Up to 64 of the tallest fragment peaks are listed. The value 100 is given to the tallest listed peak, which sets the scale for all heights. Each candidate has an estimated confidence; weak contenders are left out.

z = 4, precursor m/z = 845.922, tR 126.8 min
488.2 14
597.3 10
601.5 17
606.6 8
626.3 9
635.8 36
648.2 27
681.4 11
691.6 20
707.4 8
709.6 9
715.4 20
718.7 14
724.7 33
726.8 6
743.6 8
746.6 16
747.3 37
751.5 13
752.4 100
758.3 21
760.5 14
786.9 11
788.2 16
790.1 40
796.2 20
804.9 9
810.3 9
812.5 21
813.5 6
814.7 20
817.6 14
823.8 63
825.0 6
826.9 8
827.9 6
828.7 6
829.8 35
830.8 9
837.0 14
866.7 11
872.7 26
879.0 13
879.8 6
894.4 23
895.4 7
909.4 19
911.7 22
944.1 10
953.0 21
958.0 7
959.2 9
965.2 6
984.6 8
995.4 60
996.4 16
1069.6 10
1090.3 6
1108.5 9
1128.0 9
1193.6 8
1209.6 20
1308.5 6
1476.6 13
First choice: (+229.16)-EEAGK(+229.16)LDFC(+57.02)DGHSPAVTITFVC(+57.02)PSER (prob. 99%)
Mods: a TMT 6/10/11-plex tag on the N-terminus, a TMT 6/10/11-plex tag on K5, carbamidomethylation on C9 and carbamidomethylation on C22
Elemental formula: C141[13C]8H232N36[15N]2O47S2
Monoisotopic mass: 3379.6583 Da
Matched intensity: 43%
Backbone bonds with an ion: 11 of 25
Order not fixed by the main ion series: E1-D7, F8-D10, G11-H12, P14-A15, C22-R26
What each peak is: 488.2 is y4 or b2 | 601.5 is b7++ | 635.8 is b13+++ | 648.2 is y5 | 724.7 is b16+++ | 747.3 is y6 | 796.2 is b18+++ | 812.5 is b10++ | 829.8 is b19+++ | 894.4 is y7 | 895.4 is y7 isotope | 909.4 is b12++ | 944.1 is b13-H2O++ | 953.0 is b13++ | 995.4 is y8 | 996.4 is y8 isotope | 1069.6 is b6-NH3 or b25+++ | 1108.5 is y9 | 1128.0 is b17-H2O++ | 1193.6 is b18++ | 1209.6 is y10 | 1308.5 is y11 | 1476.6 is y13

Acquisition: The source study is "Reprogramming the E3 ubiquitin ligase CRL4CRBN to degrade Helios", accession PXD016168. The sample is from Homo sapiens. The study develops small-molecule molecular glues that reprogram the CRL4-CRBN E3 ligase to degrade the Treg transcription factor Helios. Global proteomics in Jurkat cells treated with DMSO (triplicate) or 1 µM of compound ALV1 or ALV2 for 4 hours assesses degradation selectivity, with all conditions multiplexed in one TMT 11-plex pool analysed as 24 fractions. Sample details: run type: fraction series; strain: Jurkat; material: cells; health: T-cell acute lymphoblastic leukemia cell line; time: 4 hours; tmt channels: vehicle (DMSO) x3, ALV1 1 µM, ALV2 1 µM; fraction: 6. enzyme=trypsin. Spectra were acquired by CID fragmentation; the instrument was Orbitrap Fusion Lumos. Fragment m/z values are accurate only to about 0.5.